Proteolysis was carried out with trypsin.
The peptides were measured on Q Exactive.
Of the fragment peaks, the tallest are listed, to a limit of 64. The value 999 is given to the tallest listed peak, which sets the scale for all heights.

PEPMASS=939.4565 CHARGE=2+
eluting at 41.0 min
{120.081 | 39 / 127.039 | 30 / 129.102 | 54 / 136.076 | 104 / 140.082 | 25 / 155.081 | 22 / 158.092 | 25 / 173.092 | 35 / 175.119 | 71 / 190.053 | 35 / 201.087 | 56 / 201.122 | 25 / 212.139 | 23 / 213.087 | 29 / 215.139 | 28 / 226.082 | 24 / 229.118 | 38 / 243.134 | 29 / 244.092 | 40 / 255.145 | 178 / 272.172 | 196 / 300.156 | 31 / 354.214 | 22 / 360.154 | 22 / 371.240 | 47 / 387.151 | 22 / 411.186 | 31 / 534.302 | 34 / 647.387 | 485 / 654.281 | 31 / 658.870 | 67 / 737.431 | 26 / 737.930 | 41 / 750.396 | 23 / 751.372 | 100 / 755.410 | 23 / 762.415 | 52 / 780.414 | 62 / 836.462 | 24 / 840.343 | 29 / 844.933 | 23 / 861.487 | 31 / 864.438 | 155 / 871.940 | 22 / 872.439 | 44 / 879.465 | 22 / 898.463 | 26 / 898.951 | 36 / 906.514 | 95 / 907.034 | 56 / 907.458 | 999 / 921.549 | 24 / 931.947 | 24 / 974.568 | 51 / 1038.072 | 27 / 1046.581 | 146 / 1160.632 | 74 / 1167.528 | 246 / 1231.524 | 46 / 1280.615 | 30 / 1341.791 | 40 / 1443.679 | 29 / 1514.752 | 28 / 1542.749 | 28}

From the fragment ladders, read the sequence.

With a charge of 2+, the precursor at m/z 939.4565 amounts to 1876.898 Da as a neutral molecule.

y series, reading in from the C-terminus, initial value water plus a proton (19.018):
y1 175.119: +156.101 = R
y2 272.172: +97.053 = P
y3 371.240: +99.068 = V
y4 534.302: +163.062 = Y
y5 647.387: +113.085 = L/I
y6 762.415: +115.028 = D
y7 861.487: +99.072 = V
y8 974.568: +113.081 = L/I
y? 1160.632: +186.064 = a gap (could be W, or A + D, or E + G, in either order)
Interval from the last y ion to the full peptide (MH+): 717.27 = an unresolved gap

Starting from a proton (1.007), the b series reads from the N-terminus:
b1 190.053: +189.046 = M(+15.99) with the terminal +42.01
b? 1231.524: +1041.471 = an unresolved gap

Given the precursor mass, the b ion at 190.053 and the y ion at 1160.632 break bonds that are 528.23 apart: an unresolved gap

The steps fix (ac)-M(ox){528.23}{186.064}LVDLYVPR, where a mass stands for residues that they leave open. Mass does not tell L from I, so L stands for either.

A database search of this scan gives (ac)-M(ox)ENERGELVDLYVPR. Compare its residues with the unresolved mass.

- ENER: calculated 528.229, observed 528.23
- GE: calculated 186.064, observed 186.064
The whole peptide comes to 1876.899 Da, against 1876.898 measured.

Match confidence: very high, 99%
Peak annotations: precursor-CH4SO 2+ at 907.46, y5 at 647.39, b10-CH4SO at 1167.53, y2 at 272.17, y2-NH3 at 255.15, immonium Y at 136.08, y10 at 1160.63, y1 at 175.12, y11 2+ at 658.87, y13 2+ at 780.41, y6 at 762.42, y8 at 974.57, y3 at 371.24, b10 at 1231.52, b1 at 190.05, y4 at 534.30, y7 at 861.49, int(GEL) at 300.16, b5-CH4SO at 654.28, b11-CH4SO at 1280.62, b12-CH4SO at 1443.68, b7-CH4SO at 840.34, b13-CH4SO at 1542.75, y1-NH3 at 158.09, y14 2+ at 844.93, y3-NH3 at 354.21